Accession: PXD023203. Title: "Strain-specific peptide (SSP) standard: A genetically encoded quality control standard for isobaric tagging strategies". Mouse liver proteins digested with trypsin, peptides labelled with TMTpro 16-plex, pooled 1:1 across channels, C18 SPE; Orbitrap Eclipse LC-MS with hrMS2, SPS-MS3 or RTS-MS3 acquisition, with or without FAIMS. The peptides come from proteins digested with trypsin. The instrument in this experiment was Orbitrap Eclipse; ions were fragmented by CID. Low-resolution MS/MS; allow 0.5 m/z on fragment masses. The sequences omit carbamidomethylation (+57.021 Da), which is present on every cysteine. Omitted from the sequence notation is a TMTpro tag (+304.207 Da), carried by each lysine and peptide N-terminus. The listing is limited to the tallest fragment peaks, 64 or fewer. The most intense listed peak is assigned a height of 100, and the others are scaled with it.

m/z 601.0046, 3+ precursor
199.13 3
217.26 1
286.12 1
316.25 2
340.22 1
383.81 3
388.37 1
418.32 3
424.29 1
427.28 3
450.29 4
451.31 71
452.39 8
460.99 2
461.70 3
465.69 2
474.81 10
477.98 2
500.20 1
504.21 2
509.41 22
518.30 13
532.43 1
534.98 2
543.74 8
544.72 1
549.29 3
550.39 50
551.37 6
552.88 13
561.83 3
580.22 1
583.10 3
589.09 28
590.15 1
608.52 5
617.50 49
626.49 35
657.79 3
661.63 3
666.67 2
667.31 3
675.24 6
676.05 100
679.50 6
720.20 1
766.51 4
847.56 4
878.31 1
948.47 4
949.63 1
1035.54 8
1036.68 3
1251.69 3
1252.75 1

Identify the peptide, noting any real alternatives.
LWDQTSSEVK (prob. 0.99)

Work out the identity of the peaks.
* 676.05 = b9 2+
* 451.31 = y1
* 550.39 = y2
* 617.50 = b8-H2O 2+
* 626.49 = b8 2+
* 509.41 = b6-H2O 2+
* 518.30 = b6 2+
* 552.88 = b7-H2O 2+
* 474.81 = b5 2+
* 452.39 = y1 M+1
* 1035.54 = b6
* 551.37 = y2 M+1
* 679.50 = y3
* 847.56 = b4
* 948.47 = b5
* 766.51 = y4
* 561.83 = b7 2+
* 1036.68 = b6 M+1
* 383.81 = y4 2+
* 1251.69 = b8
* 427.28 = y5 2+
* 418.32 = b1
* 465.69 = b5-H2O 2+
* 1252.75 = b8 M+1
* 949.63 = b5 M+1